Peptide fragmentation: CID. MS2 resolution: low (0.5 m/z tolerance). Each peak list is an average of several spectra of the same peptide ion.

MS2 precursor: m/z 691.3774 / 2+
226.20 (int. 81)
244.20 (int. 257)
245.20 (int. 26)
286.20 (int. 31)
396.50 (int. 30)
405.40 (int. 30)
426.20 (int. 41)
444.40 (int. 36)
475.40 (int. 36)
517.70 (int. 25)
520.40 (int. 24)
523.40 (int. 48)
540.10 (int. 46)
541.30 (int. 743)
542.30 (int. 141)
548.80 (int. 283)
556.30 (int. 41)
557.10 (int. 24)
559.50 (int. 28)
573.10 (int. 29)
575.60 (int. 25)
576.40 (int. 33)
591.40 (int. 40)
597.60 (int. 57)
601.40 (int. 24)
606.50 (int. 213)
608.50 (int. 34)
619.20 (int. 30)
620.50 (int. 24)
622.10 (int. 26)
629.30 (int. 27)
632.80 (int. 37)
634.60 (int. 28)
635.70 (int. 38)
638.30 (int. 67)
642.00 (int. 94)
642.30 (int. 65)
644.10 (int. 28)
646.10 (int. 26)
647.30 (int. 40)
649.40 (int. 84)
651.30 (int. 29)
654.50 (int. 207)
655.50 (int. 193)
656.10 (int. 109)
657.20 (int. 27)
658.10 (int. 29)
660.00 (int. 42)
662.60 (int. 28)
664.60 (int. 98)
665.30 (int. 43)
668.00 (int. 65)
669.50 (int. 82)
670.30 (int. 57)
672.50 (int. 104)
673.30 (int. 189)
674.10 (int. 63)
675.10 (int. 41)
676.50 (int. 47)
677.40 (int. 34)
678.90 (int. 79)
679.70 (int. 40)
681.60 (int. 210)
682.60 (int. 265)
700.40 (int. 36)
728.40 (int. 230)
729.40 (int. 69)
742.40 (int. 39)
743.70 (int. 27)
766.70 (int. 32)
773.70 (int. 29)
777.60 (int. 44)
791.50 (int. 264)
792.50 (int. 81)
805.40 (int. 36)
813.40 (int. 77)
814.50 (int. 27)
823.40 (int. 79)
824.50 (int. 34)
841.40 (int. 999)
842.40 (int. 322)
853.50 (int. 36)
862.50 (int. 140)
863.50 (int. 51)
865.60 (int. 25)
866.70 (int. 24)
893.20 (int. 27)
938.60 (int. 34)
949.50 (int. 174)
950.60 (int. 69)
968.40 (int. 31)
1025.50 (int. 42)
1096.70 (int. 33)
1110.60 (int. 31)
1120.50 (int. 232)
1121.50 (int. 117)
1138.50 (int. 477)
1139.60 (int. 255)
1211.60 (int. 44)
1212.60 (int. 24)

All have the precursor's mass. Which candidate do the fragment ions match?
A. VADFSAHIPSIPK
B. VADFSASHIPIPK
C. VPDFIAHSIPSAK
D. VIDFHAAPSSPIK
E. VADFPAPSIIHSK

(A)
Count of matched b and y ions: 22 for A, 16 for B, 2 for C, 6 for D and 10 for E.

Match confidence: 99%
Annotation: y2-H2O (226.20) | y2 (244.20) | b3 (286.20) | y4 (444.40) | y5-H2O (523.40) | y5 (541.30) | y5 M+1 (542.30) | y10++ (548.80) | b6 (591.40) | y11++ (606.50) | y12++ (642.00) | y6 (654.50) | precursor-H2O++ (682.60) | b7 (728.40) | b7 M+1 (729.40) | y7 (791.50) | y7 M+1 (792.50) | a8 (813.40) | b8-H2O (823.40) | b8-H2O M+1 (824.50) | b8 (841.40) | b8 M+1 (842.40) | y8 (862.50) | y8 M+1 (863.50) | b9 (938.60) | y9 (949.50) | y9 M+1 (950.60) | b10 (1025.50) | y10 (1096.70) | a11 (1110.60) | b11-H2O (1120.50) | b11-H2O M+1 (1121.50) | b11 (1138.50) | b11 M+1 (1139.60) | y11 (1211.60) | y11 M+1 (1212.60)